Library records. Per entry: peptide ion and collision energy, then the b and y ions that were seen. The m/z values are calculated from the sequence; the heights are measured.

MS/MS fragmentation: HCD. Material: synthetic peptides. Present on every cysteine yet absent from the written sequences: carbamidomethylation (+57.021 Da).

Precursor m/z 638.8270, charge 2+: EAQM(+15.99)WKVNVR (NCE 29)
{801.473, 100} [y6], {487.299, 77} [y4],
{615.394, 73} [y5], {388.230, 56} [y3],
{538.787, 41} [y8^2+], {574.306, 37} [y9^2+],
{175.119, 34} [y1], {948.508, 31} [y7],
{474.758, 23} [y7^2+], {329.146, 22} [b3],
{274.187, 16} [y2], {476.181, 14} [b4],
{662.260, 5} [b5], {889.424, 4} [b7],
{201.087, 3} [b2]

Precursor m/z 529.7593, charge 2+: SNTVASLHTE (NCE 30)
{657.320, 100} [y6], {202.082, 51} [b2],
{756.389, 33} [y7], {303.130, 32} [b3],
{386.167, 31} [y3], {857.436, 30} [y8],
{586.283, 29} [y5], {148.060, 13} [y1],
{249.108, 9} [y2], {499.251, 7} [y4],
{402.198, 4} [b4], {473.235, 3} [b5],
{378.698, 2} [y7^2+], {429.222, 2} [y8^2+],
{456.233, 2} [b9^2+]

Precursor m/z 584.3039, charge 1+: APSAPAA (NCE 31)
{258.145, 100} [y3], {169.097, 28} [b2],
{327.166, 27} [b4], {256.129, 25} [b3],
{329.182, 16} [y4], {513.267, 15} [y6]

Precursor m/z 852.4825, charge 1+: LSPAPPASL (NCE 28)
{484.277, 100} [y5], {652.366, 16} [y7],
{466.266, 5} [b5], {387.224, 3} [y4],
{634.356, 3} [b7], {721.388, 3} [b8],
{369.213, 2} [b4], {739.398, 2} [y8],
{298.176, 1} [b3], {555.314, 1} [y6]

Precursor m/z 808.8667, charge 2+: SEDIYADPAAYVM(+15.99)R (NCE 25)
{823.413, 100} [y7], {332.109, 90} [b3],
{1172.541, 54} [y10], {1009.477, 51} [y9],
{938.440, 45} [y8], {445.193, 43} [b4],
{608.256, 17} [b5], {584.286, 13} [y4],
{794.320, 13} [b7], {679.293, 12} [b6],
{217.082, 11} [b2], {421.223, 9} [y3],
{655.323, 7} [y5], {322.154, 5} [y2],
{586.774, 4} [y10^2+], {726.360, 4} [y6],
{1033.447, 3} [b10], {1285.625, 3} [y11],
{1400.651, 3} [y12], {175.119, 2} [y1],
{412.210, 2} [y7^2+], {643.316, 2} [y11^2+],
{962.410, 2} [b9], {1196.511, 2} [b11],
{469.724, 1} [y8^2+]

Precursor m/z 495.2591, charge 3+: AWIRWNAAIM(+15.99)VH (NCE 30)
{613.827, 100} [y10^2+], {156.077, 62} [y1],
{258.124, 43} [b2], {515.265, 27} [y4],
{586.302, 26} [y5], {255.145, 23} [y2],
{402.181, 17} [y3], {557.285, 17} [y9^2+],
{827.431, 15} [b6], {706.866, 12} [y11^2+],
{713.388, 9} [b5], {898.468, 9} [b7],
{414.219, 7} [b6^2+], {657.339, 7} [y6],
{293.655, 4} [y5^2+]

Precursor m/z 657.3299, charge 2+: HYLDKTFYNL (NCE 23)
{657.324, 100} [y5], {1013.530, 7} [y8],
{301.130, 5} [b2], {1176.594, 3} [y9],
{591.783, 2} [b9^2+], {1068.515, 2} [b8],
{246.145, 1} [y2], {534.761, 1} [b8^2+],
{900.446, 1} [y7], {905.452, 1} [b7]

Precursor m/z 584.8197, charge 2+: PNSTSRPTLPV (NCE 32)
{215.139, 100} [y2], {954.500, 46} [b9],
{957.536, 41} [y9], {1071.579, 34} [y10],
{212.103, 23} [b2], {870.504, 14} [y8],
{769.457, 10} [y7], {477.754, 9} [b9^2+],
{841.416, 7} [b8], {328.223, 6} [y3],
{421.212, 6} [b8^2+], {643.316, 6} [b6],
{299.135, 5} [b3], {526.280, 3} [b10^2+],
{682.425, 3} [y6]

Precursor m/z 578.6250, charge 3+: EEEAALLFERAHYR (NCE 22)
{638.352, 100} [y10^2+], {602.833, 96} [y9^2+],
{738.391, 78} [y12^2+], {673.870, 73} [y11^2+],
{546.291, 71} [y8^2+], {489.749, 39} [y7^2+],
{259.092, 13} [b2], {416.215, 5} [y6^2+],
{388.135, 4} [b3], {802.913, 4} [y13^2+],
{351.693, 2} [y5^2+], {459.172, 1} [b4]

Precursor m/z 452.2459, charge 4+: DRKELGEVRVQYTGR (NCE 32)
{582.810, 100} [y10^2+], {489.778, 40} [y8^2+],
{639.352, 20} [y11^2+], {554.299, 18} [y9^2+],
{529.273, 16} [b4], {265.140, 10} [b4^2+],
{321.682, 9} [b5^2+], {400.230, 9} [b3],
{333.188, 8} [y3], {496.251, 8} [y4],
{175.119, 5} [y1], {440.243, 5} [y7^2+],
{232.140, 4} [y2], {272.135, 4} [b2],
{655.862, 4} [b11^2+], {437.577, 3} [b11^3+],
{723.378, 3} [y6], {361.868, 2} [b9^3+],
{414.714, 2} [b7^2+], {624.310, 2} [y5],
{642.357, 2} [b5], {703.873, 2} [y12^2+],
{350.193, 1} [b6^2+], {542.299, 1} [b9^2+]